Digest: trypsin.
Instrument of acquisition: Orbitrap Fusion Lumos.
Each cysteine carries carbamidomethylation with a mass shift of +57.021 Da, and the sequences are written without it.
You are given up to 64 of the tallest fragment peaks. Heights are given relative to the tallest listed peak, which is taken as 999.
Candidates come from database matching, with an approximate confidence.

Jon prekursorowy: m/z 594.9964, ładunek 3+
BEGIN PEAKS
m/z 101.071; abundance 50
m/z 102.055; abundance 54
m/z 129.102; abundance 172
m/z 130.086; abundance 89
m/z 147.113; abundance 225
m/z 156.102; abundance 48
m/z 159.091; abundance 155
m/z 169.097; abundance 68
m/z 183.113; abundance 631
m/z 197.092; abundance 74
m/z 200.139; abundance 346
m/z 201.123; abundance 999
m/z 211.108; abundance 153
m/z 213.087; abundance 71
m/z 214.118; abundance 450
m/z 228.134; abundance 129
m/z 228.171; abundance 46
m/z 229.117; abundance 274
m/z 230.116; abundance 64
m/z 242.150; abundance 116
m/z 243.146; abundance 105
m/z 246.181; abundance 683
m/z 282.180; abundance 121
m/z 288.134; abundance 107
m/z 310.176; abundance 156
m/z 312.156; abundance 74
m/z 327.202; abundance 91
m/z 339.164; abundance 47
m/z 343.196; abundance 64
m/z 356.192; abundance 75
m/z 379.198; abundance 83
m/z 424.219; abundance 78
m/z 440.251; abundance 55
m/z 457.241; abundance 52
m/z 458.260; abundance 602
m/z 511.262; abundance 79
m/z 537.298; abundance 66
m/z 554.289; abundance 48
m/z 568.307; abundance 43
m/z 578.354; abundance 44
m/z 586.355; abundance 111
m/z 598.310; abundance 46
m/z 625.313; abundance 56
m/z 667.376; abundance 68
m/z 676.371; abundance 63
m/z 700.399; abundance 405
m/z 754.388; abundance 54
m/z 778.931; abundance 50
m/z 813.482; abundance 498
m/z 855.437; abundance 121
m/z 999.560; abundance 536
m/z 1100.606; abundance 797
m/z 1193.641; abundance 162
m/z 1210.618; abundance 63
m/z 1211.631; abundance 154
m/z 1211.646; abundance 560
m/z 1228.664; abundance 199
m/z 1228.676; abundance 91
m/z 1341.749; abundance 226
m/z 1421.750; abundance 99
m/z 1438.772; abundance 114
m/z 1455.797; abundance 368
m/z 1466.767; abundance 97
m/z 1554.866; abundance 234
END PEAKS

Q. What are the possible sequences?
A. {"EVVNIQTWINKPDVK": 0.99}

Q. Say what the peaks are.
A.
| m/z | ion |
|---|---|
| 101.071 | immonium Q |
| 102.055 | a1 |
| 129.102 | y1-H2O |
| 130.086 | y1-NH3 |
| 147.113 | y1 |
| 159.091 | immonium W |
| 200.139 | int(NI-CO) |
| 201.123 | a2 |
| 211.108 | b2-H2O |
| 213.087 | int(PD) |
| 214.118 | int(VN) |
| 228.134 | int(NI) |
| 228.171 | y2-H2O |
| 229.117 | b2 |
| 242.150 | int(IQ) |
| 243.146 | int(NK) |
| 246.181 | y2 |
| 288.134 | int(TW) |
| 310.176 | b3-H2O |
| 312.156 | int(PDV) |
| 327.202 | int(VNI) |
| 343.196 | y3-H2O |
| 356.192 | int(NIQ) |
| 424.219 | b4-H2O |
| 440.251 | y4-H2O |
| 457.241 | int(NIQT) |
| 458.260 | y4 |
| 537.298 | b5-H2O |
| 586.355 | y5 |
| 700.399 | y6 |
| 813.482 | y7 |
| 999.560 | y8 |
| 1100.606 | y9 |
| 1211.646 | y10-NH3 |
| 1228.664 | y10 |
| 1341.749 | y11 |
| 1438.772 | y12-NH3 |
| 1455.797 | y12 |
| 1554.866 | y13 |

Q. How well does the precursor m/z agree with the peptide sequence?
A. Calculated m/z 594.9965 implies an error of -0.1 ppm.

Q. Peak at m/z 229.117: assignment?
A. m/z: 229.117 | Ion: b2 | Description: the first 2 residues (EV), charge 1+